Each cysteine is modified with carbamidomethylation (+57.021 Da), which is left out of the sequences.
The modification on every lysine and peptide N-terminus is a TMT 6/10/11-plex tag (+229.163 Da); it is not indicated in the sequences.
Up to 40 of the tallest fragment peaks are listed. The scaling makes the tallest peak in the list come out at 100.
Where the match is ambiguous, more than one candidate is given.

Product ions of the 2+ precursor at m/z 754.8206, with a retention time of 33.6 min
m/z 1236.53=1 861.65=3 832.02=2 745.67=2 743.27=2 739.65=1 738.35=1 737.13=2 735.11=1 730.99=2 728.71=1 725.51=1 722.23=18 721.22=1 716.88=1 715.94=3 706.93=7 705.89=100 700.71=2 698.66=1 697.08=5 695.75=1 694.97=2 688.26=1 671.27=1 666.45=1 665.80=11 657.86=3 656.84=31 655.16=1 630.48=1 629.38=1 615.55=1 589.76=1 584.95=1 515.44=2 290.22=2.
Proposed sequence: RES[+79.9663]VVS[+79.9663]GDDR (confidence 98%)
Modifications: phosphorylation on S3 and phosphorylation on S6
Elemental formula: C51[13C]4H96N17[15N]O27P2
Error: -0.4 ppm
Intensity explained: 47%
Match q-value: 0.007
Protein's organism: Mus musculus
Neutral mass: 1507.627 Da
Peaks accounted for:
- b9-98, 1236.53
- p-98^2, 705.89
- p-18^2, 745.67

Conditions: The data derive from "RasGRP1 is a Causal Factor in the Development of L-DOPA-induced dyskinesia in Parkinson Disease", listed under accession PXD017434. Taxon: Mus musculus. Conditions of this sample: material: striatum; treatment: L-DOPA; extract: phosphopeptide enrichment (Fe-NTA). The protein sample was treated with trypsin for digestion. Mass spectrometer: Orbitrap Fusion. Fragmentation method: CID. Fragment tolerance: 0.5 m/z.